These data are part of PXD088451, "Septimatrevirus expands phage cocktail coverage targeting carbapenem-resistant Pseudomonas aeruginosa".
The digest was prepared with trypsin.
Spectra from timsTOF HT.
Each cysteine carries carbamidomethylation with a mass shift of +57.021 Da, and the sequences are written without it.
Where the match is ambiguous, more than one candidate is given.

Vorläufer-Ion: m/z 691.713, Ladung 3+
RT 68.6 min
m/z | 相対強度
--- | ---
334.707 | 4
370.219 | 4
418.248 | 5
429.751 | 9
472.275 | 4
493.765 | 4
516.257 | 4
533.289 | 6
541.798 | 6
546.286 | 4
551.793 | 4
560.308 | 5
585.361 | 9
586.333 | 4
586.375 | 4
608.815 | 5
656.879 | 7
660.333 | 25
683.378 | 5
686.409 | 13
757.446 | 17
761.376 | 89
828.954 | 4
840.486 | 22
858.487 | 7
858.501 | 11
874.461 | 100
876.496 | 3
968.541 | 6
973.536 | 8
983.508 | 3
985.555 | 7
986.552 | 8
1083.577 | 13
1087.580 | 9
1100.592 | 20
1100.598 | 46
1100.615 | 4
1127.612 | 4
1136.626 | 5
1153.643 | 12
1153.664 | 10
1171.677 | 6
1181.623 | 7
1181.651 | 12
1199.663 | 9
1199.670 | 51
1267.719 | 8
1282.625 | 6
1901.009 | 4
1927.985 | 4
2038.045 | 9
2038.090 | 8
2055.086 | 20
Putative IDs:
1) KITELTATQNVITNELER | confident
Modifications: none
Calculated mass: 2072.1113 Da
Share of listed intensity explained: 61%
Cleavages seen: 12 of 17
Fragment matches:
334.707  b6-H2O^2
370.219  b7-H2O^2
429.751  b8^2
472.275  b4
541.798  b10-H2O^2
546.286  y4
585.361  b5
656.879  b12^2
660.333  y5
686.409  b6
757.446  b7
761.376  y6
828.954  b15^2
840.486  b8-H2O
858.487  b8
874.461  y7
968.541  b9-H2O
973.536  y8
986.552  b9
1083.577  b10-NH3
1087.580  y9
1100.592  b10
1171.677  a11
1181.651  b11-H2O
1199.663  b11
1927.985  y17-NH3